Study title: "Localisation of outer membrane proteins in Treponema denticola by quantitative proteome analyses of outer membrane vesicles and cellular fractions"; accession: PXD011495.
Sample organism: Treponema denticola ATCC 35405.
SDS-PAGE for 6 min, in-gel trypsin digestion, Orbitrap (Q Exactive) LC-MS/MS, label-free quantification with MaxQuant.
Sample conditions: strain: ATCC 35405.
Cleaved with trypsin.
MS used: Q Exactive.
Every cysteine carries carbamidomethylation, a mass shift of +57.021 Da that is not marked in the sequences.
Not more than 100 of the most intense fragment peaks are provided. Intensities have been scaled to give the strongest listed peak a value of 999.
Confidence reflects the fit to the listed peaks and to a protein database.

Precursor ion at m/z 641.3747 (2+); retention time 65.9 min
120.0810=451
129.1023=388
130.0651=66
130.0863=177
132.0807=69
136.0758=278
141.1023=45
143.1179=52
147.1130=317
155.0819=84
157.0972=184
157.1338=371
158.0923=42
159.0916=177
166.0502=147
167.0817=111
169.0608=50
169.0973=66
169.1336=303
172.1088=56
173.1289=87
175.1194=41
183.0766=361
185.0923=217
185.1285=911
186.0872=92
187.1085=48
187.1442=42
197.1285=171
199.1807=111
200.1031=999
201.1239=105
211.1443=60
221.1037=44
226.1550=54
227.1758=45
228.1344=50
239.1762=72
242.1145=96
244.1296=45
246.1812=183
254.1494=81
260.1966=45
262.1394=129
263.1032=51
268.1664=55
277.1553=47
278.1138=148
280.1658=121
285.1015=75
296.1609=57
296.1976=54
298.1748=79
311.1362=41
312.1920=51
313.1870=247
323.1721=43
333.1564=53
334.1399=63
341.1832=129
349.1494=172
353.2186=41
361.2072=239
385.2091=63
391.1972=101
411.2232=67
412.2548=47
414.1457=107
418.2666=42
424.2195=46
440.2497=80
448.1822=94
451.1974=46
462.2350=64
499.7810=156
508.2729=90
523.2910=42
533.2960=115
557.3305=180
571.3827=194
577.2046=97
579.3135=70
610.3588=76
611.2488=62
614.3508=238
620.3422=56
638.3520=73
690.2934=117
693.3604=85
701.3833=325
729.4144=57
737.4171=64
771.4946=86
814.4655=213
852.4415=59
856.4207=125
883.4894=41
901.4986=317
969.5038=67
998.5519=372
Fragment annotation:
- 129.1023: y1-H2O+
- 130.0863: y1-NH3+
- 147.1130: y1+
- 157.1338: a2+
- 185.1285: b2+
- 242.1145: internal SGP
- 244.1296: y2-H2O+
- 254.1494: internal GPV
- 262.1394: y2+
- 268.1664: internal AVP
- 280.1658: internal PSL-H2O
- 296.1976: internal PVV
- 298.1748: internal PSL
- 341.1832: internal SGPV
- 353.2186: internal GPVV
- 361.2072: y3+
- 385.2091: internal PSLS
- 411.2232: internal PVVD
- 499.7810: y10++
- 557.3305: y5+
- 614.3508: y6+
- 701.3833: y7+
- 814.4655: y8+
- 883.4894: y9-H2O+
- 901.4986: y9+
- 998.5519: y10+
Call: LAVPSLSGPVVDK
Certainty: firm
Mods: none
Chemical formula: C58H100N14O18
Theoretical neutral mass: 1280.7340 Da
Mass error: +0.7 ppm
Bond coverage: 10 of 12
Protein: TPM domain-containing protein (TDE_0956, Q73P43)
Location: 26-38
Species: Treponema denticola
Observed mass: 1280.735 Da
Peptide ends: one end was not made by the enzyme